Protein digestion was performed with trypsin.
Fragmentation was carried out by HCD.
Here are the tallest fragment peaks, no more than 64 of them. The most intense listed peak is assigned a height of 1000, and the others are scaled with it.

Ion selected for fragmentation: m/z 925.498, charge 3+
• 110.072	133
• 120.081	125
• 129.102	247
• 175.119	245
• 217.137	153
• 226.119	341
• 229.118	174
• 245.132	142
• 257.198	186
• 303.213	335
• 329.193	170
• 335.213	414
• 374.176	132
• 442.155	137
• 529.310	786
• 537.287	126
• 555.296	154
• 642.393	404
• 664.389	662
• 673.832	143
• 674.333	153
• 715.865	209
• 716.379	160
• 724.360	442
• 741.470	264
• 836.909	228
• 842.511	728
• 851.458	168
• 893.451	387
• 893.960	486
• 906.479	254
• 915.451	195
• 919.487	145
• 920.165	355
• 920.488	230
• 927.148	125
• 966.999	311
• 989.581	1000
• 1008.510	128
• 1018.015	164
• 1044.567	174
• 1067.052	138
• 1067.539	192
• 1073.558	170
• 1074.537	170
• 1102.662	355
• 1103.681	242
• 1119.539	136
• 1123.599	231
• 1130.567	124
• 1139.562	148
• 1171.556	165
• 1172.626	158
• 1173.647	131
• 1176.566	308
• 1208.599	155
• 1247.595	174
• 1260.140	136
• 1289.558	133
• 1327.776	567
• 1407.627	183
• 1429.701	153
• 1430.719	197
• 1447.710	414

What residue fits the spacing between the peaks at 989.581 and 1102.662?
The gap equals 113.081 and corresponds to leucine or isoleucine (L/I), which has a residue mass of 113.084.

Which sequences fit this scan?
KKKIEEAMDGSETPQLFTVLPEKR, 99%

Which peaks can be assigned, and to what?
imm(F) 120.081; b2++ 129.102; y1+ 175.119; PQ internal 226.119; b2+ 257.198; y2+ 303.213; y4+ 529.310; b9++ 537.287; y5+ 642.393; y11++ 664.389; b12++ 673.832; b12++ isotope 674.333; b13++ 724.360; y6+ 741.470; b15++ 836.909; y7+ 842.511; y15++ 851.458; b16++ 893.451; b16++ isotope 893.960; precursor-H2O+++ 919.487; b17++ 966.999; y8+ 989.581; b18-H2O++ 1008.510; b19++ 1067.052; b9+ 1073.558; y19++ 1074.537; y9+ 1102.662; b20++ 1123.599; y11+ 1327.776; b13-H2O+ 1429.701; b13+ 1447.710